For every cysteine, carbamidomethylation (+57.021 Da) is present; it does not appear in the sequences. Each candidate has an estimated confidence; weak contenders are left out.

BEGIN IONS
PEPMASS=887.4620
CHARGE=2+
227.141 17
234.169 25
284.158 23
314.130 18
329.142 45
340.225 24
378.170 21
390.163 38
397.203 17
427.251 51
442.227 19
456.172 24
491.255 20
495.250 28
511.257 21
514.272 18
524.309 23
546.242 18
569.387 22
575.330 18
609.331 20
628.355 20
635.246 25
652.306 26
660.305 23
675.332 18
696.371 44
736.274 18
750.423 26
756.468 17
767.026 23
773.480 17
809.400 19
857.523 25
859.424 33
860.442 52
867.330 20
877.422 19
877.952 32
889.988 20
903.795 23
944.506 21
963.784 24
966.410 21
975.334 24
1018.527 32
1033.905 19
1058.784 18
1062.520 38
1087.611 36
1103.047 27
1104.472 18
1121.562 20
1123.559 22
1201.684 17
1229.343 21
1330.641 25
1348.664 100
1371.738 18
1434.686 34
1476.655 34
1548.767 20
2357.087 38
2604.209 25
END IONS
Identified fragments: 227.14 is b2; 340.23 is b3; 427.25 is b4; 524.31 is b5; 609.33 is y5; 696.37 is y6; 809.40 is y14-NH3 2+; 859.42 is y7; 1121.56 is y9; 1330.64 is y11-NH3; 1434.69 is y12
Putative peptide: (+26.02)-ISLSPEYVYSVSTFR, probability 90%
Theoretical neutral mass: 1772.8985 Da; Precursor error: +6.2 ppm; Intensity explained: 19%; Bonds covered: 8 of 14; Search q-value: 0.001; Protein match: Collagen alpha-3(VI) chain (Col6a3, E9PWQ3)

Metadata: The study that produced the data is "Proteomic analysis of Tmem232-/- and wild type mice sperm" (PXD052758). Origin (species): Mus musculus. The sample: material: sperm from caudal epididymis; time: 8 weeks old; multiplexed genotypes: Tmem232 knockout and wild type. Peptides were generated by digestion with trypsin. For these measurements the instrument was timsTOF Pro. The peak lists were processed by MaxQuant, which moves fragments of known charge to their 1+ m/z.